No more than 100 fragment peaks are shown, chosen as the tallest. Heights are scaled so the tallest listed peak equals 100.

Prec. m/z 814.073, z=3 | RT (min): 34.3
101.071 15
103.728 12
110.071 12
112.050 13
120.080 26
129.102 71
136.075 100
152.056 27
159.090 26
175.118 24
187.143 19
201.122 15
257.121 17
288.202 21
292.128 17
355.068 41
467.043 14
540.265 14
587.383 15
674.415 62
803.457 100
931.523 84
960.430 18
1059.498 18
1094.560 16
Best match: AANLSEKMDVADTYQESSLVIR
Confidence in the match: 0.90
Modifications: none
Calculated monoisotopic mass: 2439.1952 Da
Explained intensity: 66%
Bonds covered: 10 of 21
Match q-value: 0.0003
Protein: Oxidative stress defense protein (VC_0483, Q9KUN2)
Neutral mass: 2439.197 Da
Fragment ions: 803.457 -> y7; 136.075 -> immonium Y; 931.523 -> y8; 674.415 -> y6; 175.118 -> y1; 288.202 -> y2; 960.430 -> b9; 1059.498 -> b10; 257.121 -> b3; 292.128 -> int YQ; 1094.560 -> y9; 101.071 -> immonium Q; 587.383 -> y5; 201.122 -> int LS

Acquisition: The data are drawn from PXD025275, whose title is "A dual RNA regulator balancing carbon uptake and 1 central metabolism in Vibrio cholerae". Species of origin: Vibrio cholerae O1 biovar El Tor str. N16961. Sample details: material: cell lysate immunoprecipitate; genotype: wild type with empty vector control; treatment: anti-FLAG pull-down; medium: LB; time: mid-log phase. The proteins were cleaved with trypsin. Spectra from Q Exactive Plus, fragmentation method HCD.